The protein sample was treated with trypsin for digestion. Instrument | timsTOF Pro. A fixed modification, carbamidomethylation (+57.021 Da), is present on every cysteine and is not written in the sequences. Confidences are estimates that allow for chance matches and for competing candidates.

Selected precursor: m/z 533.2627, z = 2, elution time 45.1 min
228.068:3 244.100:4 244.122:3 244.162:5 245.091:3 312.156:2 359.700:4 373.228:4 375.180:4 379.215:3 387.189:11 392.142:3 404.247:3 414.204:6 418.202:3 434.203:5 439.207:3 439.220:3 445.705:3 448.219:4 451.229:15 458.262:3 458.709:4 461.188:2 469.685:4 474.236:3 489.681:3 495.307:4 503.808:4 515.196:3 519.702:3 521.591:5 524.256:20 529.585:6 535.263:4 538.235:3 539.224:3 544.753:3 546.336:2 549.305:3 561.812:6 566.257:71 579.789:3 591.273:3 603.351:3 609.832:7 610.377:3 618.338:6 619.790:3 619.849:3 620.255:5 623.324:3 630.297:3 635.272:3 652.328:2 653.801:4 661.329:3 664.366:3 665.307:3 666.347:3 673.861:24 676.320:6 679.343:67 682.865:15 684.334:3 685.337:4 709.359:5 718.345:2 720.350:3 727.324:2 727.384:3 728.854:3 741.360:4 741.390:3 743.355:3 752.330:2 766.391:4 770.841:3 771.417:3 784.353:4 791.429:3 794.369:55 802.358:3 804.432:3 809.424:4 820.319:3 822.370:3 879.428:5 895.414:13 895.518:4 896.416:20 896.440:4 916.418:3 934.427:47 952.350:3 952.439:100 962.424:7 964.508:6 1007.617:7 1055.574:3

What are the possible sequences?
IGTDIDFER - 0.99

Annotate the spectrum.
952.439 y8+; 566.257 y4+; 679.343 y5+; 794.369 y6+; 934.427 y8-H2O+; 524.256 precursor-H2O++; 451.229 y3+; 895.414 y7+; 387.189 b4+; 434.203 y3-NH3+; 439.207 y7-H2O++; 661.329 y5-H2O+

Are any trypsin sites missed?
No missed cleavages.

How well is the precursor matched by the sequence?
The theoretical m/z is 533.2642, which gives an error of -2.8 ppm.